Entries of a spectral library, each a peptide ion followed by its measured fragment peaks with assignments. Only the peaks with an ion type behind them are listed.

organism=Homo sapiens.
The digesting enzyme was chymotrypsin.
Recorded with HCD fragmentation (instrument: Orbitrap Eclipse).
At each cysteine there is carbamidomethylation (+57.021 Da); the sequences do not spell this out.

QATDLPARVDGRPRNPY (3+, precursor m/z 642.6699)
136.075 5 immonium Y
172.107 7 a(2)
182.091 4 b(2)-H2O
200.102 5 b(2)
217.081 4 int TD
279.134 6 y(2)
284.124 3 b(3)-NH3
398.167 7 b(4)-H2O
399.152 5 b(4)-NH3
416.174 2 b(4)
430.230 100 y(7)++
539.293 3 int PARVD
626.312 3 b(6)
636.666 25 p-H2O+++
636.997 60 p-NH3+++
646.331 14 y(5)
690.367 5 y(12)-H2O++
690.861 31 y(12)-NH3++
697.342 2 b(7)
699.373 7 y(12)++
746.908 6 y(13)-H2O++
747.406 16 y(13)-NH3++
755.916 8 y(13)++
767.415 3 b(14)++
804.918 7 y(14)-NH3++
813.417 3 y(14)++
813.925 4 y(14)++ 13C
842.432 4 y(7)-NH3
854.944 7 y(15)-H2O++
855.442 17 y(15)-NH3++
859.449 5 y(7)
863.953 10 y(15)++
890.462 5 y(16)-H2O++
890.965 7 y(16)-NH3++
899.470 4 y(16)++
899.974 7 y(16)++ 13C
1049.535 8 b(10)-H2O
1050.524 19 b(10)-NH3
1067.546 29 b(10)
Confidence: high, 99%

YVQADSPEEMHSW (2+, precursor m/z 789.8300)
136.075 69 immonium Y
159.092 4 immonium W
172.108 8 int QA-CO
200.103 10 int QA
225.098 10 int HS
227.103 6 int PE
228.134 13 int VQ
235.144 100 a(2)
263.139 30 b(2)
269.107 11 int MH
292.130 10 y(2)
299.171 5 int VQA
300.120 5 int DSP
315.131 12 int QAD
356.145 16 int PEE
391.199 24 b(3)
398.151 4 int EMH
411.178 14 y(3)-H2O
429.189 40 y(3)
458.188 12 y(7)++
462.236 4 b(4)
487.185 5 int PEEM
542.224 4 y(4)-H2O
560.230 12 y(4)
624.247 13 int PEEMH
649.761 11 y(11)-H2O++
671.263 6 y(5)-H2O
689.272 11 y(5)
711.282 19 int PEEMHS
818.312 4 y(6)
897.352 13 y(7)-H2O
915.370 38 y(7)
984.392 16 y(8)-H2O
1002.404 27 y(8)
1117.431 18 y(9)
1170.449 6 y(10)-H2O
1188.470 29 y(10)
1298.526 8 y(11)-H2O
1299.502 24 y(11)-NH3
Confidence: high, 99%